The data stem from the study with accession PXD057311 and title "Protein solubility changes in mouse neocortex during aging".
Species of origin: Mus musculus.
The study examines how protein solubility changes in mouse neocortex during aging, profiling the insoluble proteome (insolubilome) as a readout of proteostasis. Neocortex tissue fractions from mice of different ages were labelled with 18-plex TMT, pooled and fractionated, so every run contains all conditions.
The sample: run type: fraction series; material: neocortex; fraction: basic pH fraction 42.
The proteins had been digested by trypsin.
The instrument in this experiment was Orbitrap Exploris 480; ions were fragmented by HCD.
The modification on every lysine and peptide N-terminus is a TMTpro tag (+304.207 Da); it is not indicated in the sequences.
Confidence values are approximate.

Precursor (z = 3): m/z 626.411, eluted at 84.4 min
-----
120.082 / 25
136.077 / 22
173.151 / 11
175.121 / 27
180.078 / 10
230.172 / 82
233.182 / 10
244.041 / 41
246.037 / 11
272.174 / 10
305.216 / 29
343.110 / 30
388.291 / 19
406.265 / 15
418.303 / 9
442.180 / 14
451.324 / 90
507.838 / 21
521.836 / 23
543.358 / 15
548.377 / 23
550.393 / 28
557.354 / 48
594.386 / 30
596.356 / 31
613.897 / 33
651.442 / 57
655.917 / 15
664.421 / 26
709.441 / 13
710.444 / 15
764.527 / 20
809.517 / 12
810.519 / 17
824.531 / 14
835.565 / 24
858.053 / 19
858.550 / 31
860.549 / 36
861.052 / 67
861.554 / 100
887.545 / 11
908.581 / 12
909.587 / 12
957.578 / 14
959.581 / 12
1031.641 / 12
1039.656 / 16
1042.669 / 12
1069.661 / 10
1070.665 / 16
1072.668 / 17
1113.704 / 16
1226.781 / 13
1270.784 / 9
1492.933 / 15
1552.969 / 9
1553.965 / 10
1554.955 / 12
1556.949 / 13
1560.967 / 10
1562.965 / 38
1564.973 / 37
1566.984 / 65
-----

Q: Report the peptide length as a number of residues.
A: Its length is 9 residues.

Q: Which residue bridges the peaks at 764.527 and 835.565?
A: Gap: 71.038 | Match: alanine (A) | Residue mass: 71.037

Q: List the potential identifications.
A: TKGFAITVK
Certainty: very high

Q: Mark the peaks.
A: {"451.324": "y1", "651.442": "y3", "557.354": "b5++", "613.897": "b6++", "305.216": "whole tag", "550.393": "y2", "664.421": "b7++", "120.082": "F immonium", "835.565": "y5", "521.836": "b4++", "764.527": "y4", "1039.656": "y7", "1113.704": "b5", "406.265": "b1", "1226.781": "b6", "1042.669": "b4"}